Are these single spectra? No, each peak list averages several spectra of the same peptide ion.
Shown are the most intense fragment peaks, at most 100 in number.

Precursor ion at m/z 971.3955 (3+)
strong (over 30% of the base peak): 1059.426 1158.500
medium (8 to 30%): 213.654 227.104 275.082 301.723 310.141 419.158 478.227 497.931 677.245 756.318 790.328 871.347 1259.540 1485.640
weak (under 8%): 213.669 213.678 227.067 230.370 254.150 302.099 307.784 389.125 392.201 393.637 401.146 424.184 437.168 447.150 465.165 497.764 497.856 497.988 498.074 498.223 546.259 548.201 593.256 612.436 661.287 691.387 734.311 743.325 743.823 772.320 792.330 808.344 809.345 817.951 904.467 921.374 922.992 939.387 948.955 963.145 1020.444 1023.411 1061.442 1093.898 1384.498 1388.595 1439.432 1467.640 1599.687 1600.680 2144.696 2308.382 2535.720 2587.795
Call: EDGYETIMVNC[Carbamidomethyl]N[Deamidated]PETVSTDYDTSDR (65%); EDGYETIMVN[Deamidated]C[Carbamidomethyl]NPETVSTDYDTSDR (35%)
Source protein: Carbamoyl phosphate synthase large chain (carB, P00968); Residues: 591-615
Explained peaks under the best match:
1059.426	y9
1158.500	y10
1485.640	y13
756.318	y6
478.227	y4
1259.540	y11
275.082	internal NC[Carbamidomethyl]
227.104	internal PE
871.347	y7
677.245	b6-18
790.328	b7-18
1388.595	y12
921.374	b8-18
1467.640	y13-18
593.256	y5
447.150	b4-18
939.387	b8
743.823	y13^2 iso1
437.168	a4
1600.680	y14
302.099	b3
465.165	b4
1020.444	b9-18
227.067	b2-18
743.325	y13^2
792.330	y14-17^2
808.344	b7
734.311	y13-18^2

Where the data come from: The sample derives from Escherichia coli. For these spectra the fragmentation method was HCD.